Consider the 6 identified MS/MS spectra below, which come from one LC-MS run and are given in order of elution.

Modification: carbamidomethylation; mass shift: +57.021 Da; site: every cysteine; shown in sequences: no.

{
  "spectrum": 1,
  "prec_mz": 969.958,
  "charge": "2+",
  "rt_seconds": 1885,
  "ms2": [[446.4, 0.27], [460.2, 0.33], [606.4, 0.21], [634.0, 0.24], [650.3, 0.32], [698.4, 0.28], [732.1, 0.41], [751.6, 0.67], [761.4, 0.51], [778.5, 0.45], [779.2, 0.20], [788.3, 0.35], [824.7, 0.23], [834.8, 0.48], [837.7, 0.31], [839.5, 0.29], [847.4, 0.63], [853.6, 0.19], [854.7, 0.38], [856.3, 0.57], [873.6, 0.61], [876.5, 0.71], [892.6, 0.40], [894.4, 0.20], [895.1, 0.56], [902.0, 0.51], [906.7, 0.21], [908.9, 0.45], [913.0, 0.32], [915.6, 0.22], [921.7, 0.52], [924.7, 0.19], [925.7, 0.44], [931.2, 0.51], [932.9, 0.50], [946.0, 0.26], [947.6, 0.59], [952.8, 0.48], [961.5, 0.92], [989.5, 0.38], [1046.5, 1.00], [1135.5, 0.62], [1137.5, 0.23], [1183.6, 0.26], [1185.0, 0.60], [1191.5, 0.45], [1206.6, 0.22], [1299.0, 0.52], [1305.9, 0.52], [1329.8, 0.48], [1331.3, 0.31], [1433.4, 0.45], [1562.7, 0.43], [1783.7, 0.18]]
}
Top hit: AYEGGYNHGGEAAGSASLAR as its M+1 isotope
Confidence: fairly confident, 90%
Alternatives: nothing close
Fragment assignments:
mz,ion
446.4,y4
989.5,y11
1046.5,y12
1183.6,y13
788.3,y17 2+
892.6,b8
1135.5,b11
1206.6,b12
460.2,b5-H2O

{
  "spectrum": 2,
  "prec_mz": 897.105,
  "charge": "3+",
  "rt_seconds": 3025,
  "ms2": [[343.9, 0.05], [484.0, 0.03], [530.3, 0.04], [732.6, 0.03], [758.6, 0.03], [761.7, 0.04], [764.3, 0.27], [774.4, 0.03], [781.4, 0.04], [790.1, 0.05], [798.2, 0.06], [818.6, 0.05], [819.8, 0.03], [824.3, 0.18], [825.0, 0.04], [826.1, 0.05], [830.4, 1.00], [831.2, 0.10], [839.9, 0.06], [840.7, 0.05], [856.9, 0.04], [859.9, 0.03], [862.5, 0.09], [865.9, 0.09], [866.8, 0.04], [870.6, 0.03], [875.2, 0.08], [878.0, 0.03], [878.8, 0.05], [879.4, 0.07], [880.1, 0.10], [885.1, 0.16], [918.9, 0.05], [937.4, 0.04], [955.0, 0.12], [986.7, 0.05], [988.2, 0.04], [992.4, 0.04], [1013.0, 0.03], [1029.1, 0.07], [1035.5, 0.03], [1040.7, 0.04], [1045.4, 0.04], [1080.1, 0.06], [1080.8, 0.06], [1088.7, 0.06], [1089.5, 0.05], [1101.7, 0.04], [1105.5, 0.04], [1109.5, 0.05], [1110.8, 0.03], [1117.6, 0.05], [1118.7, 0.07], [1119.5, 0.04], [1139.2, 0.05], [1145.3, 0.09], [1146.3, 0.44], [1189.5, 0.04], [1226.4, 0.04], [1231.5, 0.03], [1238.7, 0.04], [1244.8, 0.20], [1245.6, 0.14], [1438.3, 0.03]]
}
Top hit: AEPTPDGIAIEGGPIGGGEVYSHGDHR as its M+1 isotope
Confidence: fairly confident, 90%
Alternatives: nothing close
Fragment assignments:
mz,ion
862.5,y17 2+
918.9,y18 2+
1145.3,y23 2+
764.3,y23 3+
1244.8,y25 2+
830.4,y25 3+
781.4,b8
859.9,b19 2+
824.3,y25-H2O 3+ or a9

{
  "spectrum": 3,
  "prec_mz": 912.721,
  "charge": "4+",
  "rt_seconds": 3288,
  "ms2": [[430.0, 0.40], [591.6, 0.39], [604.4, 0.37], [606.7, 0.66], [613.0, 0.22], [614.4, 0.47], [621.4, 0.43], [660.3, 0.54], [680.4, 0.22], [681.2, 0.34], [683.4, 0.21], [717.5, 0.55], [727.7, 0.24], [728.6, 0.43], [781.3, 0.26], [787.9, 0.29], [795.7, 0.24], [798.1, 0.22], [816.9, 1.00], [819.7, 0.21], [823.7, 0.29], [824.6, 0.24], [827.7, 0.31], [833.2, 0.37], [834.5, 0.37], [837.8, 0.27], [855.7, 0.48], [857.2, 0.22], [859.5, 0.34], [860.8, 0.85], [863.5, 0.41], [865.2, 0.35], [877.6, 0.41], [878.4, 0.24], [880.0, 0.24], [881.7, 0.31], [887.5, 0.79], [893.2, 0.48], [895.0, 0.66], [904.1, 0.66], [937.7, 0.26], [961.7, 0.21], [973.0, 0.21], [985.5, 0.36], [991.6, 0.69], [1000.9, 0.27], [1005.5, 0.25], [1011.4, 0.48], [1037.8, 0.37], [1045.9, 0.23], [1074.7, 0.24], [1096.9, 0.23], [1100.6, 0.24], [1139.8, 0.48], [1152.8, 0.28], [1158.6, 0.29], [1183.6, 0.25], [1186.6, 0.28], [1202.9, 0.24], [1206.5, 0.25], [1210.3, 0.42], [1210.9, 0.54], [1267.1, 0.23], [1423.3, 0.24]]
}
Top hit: QQSPHVHSAVESPDGRYVFAQDLGADKIYIYR as its M+1 isotope
Confidence: fairly confident, 85%
Alternatives: nothing close
Fragment assignments:
mz,ion
614.4,y4
855.7,y6
1045.9,y17 2+
1074.7,y18 2+
859.5,y22 3+
857.2,b16 2+
1096.9,b20 2+
1183.6,b11-NH3

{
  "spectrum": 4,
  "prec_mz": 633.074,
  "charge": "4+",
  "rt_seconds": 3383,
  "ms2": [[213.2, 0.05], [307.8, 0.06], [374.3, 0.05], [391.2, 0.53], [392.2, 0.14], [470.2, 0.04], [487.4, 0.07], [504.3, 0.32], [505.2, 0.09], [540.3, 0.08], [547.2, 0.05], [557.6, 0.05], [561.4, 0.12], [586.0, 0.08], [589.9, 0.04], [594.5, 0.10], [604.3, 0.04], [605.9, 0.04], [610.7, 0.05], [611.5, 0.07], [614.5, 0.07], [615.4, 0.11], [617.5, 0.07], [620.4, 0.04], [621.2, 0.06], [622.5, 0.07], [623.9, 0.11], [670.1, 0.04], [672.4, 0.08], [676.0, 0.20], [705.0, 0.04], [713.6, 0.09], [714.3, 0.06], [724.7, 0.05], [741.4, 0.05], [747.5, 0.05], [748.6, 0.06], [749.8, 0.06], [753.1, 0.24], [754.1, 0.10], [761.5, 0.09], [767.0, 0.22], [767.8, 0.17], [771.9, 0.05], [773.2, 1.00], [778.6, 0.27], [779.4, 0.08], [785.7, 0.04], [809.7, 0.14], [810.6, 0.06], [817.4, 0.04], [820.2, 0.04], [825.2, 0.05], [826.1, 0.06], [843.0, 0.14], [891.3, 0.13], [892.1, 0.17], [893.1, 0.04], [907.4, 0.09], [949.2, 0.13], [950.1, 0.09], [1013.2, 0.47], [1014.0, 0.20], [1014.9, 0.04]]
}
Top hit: LVAERLPESEHFFPEDQITDR as its M+1 isotope
Confidence: confident, 98%
Alternatives: nothing close
Fragment assignments:
mz,ion
391.2,y3
504.3,y4
747.5,y6
767.8,y12 2+
773.2,y19 3+
213.2,b2
705.0,b12 2+
778.6,b13 2+
949.2,b16 2+
1013.2,b17 2+
676.0,b17 3+
713.6,b18 3+
761.5,b7-H2O
891.3,b15 2+ or b8-NH3
392.2,y3 13C
505.2,y4 13C

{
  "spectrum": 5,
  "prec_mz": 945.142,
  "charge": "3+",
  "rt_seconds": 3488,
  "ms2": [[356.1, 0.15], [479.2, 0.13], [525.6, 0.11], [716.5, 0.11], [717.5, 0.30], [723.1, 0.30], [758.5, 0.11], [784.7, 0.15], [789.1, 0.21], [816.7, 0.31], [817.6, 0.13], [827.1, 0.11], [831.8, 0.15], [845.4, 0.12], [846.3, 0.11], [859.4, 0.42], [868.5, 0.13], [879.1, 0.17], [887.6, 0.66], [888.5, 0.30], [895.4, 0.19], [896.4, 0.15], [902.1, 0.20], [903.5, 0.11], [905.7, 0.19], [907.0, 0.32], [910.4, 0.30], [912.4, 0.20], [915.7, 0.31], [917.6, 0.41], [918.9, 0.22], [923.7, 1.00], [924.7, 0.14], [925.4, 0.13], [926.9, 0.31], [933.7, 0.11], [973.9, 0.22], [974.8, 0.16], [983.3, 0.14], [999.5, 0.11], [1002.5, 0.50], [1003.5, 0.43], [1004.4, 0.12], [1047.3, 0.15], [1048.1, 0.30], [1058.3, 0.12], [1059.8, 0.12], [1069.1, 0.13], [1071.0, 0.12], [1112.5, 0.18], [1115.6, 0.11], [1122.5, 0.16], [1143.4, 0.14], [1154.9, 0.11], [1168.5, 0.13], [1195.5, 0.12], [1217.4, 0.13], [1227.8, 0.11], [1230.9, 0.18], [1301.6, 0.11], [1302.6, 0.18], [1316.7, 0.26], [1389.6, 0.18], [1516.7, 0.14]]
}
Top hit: SFFDLEKM(ox)ESASKSNLDAVQQLNSK as its M+1 isotope
Confidence: confident, 99%
Alternatives: nothing close
Fragment assignments:
mz,ion
717.5,y6
816.7,y7
887.6,y8
1002.5,y9
1115.6,y10
1316.7,y12
723.1,y13 2+
845.4,y16 2+
910.4,y17 2+
1112.5,y20 2+
1168.5,y21 2+
1301.6,b11
1516.7,b13
859.4,b15 2+
1122.5,b20 2+
479.2,b4-H2O
907.0,b16-H2O 2+
915.7,b16 2+ or y24 3+
817.6,y7 13C
888.5,y8 13C

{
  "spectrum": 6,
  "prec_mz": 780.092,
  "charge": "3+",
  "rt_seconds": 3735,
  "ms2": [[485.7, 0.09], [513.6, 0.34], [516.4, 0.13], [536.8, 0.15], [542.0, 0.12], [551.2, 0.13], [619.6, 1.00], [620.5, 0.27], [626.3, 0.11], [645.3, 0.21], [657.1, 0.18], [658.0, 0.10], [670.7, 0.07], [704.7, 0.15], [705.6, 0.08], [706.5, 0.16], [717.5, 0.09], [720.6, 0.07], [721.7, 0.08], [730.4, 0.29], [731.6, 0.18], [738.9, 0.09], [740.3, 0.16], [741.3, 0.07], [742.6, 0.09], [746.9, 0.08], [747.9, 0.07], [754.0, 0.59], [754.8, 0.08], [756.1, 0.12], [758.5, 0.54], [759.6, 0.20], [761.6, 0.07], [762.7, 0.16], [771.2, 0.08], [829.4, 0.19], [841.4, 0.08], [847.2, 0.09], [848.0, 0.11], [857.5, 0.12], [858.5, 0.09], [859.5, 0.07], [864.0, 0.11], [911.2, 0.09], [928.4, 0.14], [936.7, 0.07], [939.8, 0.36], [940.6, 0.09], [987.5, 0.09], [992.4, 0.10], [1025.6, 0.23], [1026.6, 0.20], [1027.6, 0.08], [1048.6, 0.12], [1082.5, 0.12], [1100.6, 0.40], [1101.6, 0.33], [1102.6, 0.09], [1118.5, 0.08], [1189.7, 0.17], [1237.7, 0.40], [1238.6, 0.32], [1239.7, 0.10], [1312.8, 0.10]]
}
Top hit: EKADSLSQAGLPDPAVLEIQQK as its M+1 isotope
Confidence: confident, 99%
Alternatives: nothing close
Fragment assignments:
mz,ion
516.4,y4
645.3,y5
758.5,y6
857.5,y7
928.4,y8
1025.6,y9
513.6,y9 2+
1237.7,y11
619.6,y11 2+
704.7,y13 2+
987.5,b10
1100.6,b11
551.2,b11 2+
1312.8,b13
657.1,b13 2+
847.2,b17 2+
626.3,b6-H2O
841.4,b8-H2O
542.0,b11-H2O 2+
759.6,y6 13C
858.5,y7 13C
1101.6,b11 13C
1238.6,y11 13C

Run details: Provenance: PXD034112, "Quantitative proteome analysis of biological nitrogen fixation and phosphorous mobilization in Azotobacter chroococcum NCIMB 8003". Sample details: organism: Azotobacter chroococcum; strain: NCIMB 8003; material: cells. Proteins were cut into peptides with trypsin. Data were collected with CID fragmentation on Orbitrap Fusion. Fragment m/z values are accurate only to about 0.5.